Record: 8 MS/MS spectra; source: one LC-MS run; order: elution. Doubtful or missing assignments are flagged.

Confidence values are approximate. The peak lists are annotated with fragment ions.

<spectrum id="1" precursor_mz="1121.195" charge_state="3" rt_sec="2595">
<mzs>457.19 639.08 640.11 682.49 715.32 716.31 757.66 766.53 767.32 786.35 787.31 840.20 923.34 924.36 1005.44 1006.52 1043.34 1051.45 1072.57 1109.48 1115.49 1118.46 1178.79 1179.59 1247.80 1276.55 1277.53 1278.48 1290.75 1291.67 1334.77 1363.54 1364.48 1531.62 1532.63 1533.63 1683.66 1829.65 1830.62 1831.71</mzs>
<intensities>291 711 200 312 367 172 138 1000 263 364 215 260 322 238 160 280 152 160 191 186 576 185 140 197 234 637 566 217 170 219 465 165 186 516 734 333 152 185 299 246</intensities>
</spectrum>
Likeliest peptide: no reliable match

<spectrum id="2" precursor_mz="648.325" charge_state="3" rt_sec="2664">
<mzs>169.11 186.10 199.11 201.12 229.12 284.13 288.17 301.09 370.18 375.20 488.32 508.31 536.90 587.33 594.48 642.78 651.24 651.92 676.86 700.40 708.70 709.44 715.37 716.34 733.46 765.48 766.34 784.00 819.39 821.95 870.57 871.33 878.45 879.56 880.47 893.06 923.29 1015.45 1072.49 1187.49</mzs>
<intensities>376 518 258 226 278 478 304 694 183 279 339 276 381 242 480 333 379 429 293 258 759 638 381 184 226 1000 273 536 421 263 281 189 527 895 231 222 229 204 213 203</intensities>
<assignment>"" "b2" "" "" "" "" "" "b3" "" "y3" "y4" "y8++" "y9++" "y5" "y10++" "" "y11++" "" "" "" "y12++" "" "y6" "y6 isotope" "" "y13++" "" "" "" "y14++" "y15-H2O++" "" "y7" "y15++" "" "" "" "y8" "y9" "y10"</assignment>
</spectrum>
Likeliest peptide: GQDLIDNN(deam)GHYQVIVTR (confidence 98%)
Modified residues: deamidation on N8 | Protein: Titin (TTN, Q8WZ42)

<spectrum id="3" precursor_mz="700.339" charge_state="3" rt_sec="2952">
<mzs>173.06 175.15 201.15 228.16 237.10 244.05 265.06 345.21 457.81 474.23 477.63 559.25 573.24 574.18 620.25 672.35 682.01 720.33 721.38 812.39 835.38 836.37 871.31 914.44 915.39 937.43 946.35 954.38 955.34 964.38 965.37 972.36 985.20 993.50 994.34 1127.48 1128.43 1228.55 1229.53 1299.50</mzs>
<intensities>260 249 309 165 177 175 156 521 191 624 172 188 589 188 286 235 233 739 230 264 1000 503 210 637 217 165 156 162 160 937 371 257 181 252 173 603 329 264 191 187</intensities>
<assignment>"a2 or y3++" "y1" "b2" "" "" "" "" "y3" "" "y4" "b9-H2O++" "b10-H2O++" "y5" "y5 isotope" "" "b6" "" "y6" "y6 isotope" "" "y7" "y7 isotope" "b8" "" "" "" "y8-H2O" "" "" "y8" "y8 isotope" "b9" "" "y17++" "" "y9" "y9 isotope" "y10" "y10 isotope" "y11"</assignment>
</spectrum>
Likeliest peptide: ISNNKDQATYEDFVEGLR (confidence 99%)
Modified residues: none | Protein: Myosin light chain 1/3, skeletal muscle isoform (MYL1, P05976) | Cleavage: one end was not made by the enzyme

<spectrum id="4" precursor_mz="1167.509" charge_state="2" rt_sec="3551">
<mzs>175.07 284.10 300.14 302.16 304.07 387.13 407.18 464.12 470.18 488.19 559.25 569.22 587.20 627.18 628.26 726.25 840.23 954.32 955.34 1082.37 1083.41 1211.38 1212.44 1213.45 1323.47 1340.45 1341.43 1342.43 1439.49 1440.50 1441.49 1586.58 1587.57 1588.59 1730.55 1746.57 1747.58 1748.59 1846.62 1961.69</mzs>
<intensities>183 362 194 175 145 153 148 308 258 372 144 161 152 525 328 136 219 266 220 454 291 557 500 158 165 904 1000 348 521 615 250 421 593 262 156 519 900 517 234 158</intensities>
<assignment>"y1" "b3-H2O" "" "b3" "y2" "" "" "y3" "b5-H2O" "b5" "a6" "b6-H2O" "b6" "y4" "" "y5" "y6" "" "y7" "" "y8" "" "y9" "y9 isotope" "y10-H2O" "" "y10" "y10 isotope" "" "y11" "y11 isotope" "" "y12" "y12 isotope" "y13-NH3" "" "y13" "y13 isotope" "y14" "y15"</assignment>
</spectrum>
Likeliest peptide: TSLADVC(cam)FVEEQN(deam)NVYC(cam)ER (confidence 45%); else TSLADVC(cam)FVEEQ(deam)NNVYC(cam)ER (confidence 30%); else TSLADVC(cam)FVEEQNN(deam)VYC(cam)ER (confidence 10%); else TSLADVC(cam)FVEEQNNVYC(cam)ER at M+1 (confidence 10%)
Protein: LIM domain-binding protein 3 (LDB3, O75112)

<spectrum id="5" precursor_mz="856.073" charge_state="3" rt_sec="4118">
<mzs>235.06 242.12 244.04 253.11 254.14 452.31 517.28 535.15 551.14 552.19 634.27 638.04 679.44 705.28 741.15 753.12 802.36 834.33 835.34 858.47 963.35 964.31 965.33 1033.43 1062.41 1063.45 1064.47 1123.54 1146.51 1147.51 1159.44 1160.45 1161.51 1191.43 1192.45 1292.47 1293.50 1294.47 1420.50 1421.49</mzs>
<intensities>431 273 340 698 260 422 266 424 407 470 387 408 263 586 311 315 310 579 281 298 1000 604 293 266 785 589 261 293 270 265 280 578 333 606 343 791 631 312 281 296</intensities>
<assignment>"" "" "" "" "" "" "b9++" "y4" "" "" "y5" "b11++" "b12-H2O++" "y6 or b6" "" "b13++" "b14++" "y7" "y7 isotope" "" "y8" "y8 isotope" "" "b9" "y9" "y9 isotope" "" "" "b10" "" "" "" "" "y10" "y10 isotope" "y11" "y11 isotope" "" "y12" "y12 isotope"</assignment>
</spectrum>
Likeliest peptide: KKM(ox)DADLSQLQTEVEEAVQECR (confidence 90%)
Modified residues: oxidation on M3 | Protein: Myosin-7 (MYH7, P12883)

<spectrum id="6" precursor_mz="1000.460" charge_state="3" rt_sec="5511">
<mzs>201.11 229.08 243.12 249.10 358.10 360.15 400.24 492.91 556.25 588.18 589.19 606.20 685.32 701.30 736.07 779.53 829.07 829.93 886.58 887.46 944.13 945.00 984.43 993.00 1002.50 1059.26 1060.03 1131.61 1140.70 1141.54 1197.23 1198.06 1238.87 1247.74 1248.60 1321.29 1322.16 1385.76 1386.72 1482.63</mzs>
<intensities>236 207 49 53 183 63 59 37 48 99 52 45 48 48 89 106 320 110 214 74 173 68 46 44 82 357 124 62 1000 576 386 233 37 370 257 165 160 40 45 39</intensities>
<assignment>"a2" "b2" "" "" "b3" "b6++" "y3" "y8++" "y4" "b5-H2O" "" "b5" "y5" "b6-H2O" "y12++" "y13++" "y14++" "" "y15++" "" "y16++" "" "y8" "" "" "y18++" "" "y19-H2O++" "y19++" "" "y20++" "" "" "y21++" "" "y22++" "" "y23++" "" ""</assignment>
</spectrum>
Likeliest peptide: DLEFTIYDDDDVSPFLEGLEERPQR at M+1 (confidence 90%)
Modified residues: none | Protein: Proteasome subunit alpha type-1 (PSMA1, P25786)

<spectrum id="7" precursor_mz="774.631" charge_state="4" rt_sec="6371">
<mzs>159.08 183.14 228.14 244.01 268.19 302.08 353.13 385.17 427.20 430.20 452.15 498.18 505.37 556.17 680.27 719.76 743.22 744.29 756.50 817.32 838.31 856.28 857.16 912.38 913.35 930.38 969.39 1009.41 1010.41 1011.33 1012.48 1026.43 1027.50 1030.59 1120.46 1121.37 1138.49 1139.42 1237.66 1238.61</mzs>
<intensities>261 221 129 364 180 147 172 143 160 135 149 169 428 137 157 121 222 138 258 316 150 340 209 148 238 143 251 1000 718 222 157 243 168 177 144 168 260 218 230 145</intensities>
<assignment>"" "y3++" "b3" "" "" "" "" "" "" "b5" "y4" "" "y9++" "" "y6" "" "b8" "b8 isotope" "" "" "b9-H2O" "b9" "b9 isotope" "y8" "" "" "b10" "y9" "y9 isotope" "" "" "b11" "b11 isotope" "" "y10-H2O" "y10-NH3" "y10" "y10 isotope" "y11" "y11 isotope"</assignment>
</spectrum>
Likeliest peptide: AGVSDPSEILGPLTADDAFVEPTMDLSAFK at M+2 (confidence 90%)
Modified residues: none | Protein: Titin (TTN, Q8WZ42)

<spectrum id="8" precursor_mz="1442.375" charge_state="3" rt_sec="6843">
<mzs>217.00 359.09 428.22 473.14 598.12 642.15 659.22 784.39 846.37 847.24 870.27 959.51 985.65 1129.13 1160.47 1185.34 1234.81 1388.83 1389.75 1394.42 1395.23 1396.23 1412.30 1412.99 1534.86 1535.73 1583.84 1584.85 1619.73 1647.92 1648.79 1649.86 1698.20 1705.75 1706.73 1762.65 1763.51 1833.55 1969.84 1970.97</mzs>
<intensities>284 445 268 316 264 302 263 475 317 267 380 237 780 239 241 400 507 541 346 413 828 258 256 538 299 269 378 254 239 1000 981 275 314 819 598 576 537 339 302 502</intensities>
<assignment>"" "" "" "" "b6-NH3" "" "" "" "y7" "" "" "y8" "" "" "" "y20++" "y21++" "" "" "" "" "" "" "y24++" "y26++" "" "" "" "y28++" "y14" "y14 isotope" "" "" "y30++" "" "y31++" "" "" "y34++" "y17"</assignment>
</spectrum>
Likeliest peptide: AAPFNNWLDGAVEDLQDVWLVHSVEETQ(deam)SLLTAHDQFK at M+1 (confidence 55%); else AAPFNNWLDGAVEDLQDVWLVHSVEETQSLLTAHDQ(deam)FK at M+1 (confidence 20%); else AAPFNNWLDGAVEDLQDVWLVHSVEETQSLLTAHDQFK at M+2 (confidence 15%)
Protein: Alpha-actinin-3 (ACTN3, Q08043)

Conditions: The sample originates from Homo sapiens. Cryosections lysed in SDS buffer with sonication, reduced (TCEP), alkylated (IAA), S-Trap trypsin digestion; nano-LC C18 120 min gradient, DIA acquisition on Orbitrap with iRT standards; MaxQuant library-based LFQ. Conditions of this sample: material: skeletal muscle biopsy; clinical group: healthy (no neuromuscular disorder); extract: whole tissue protein lysate, tryptic digest. The proteins underwent trypsin digestion. Peptides were fragmented with HCD and the spectra were recorded on Orbitrap Fusion Lumos. The fragment scans are low resolution (about ±0.5 m/z).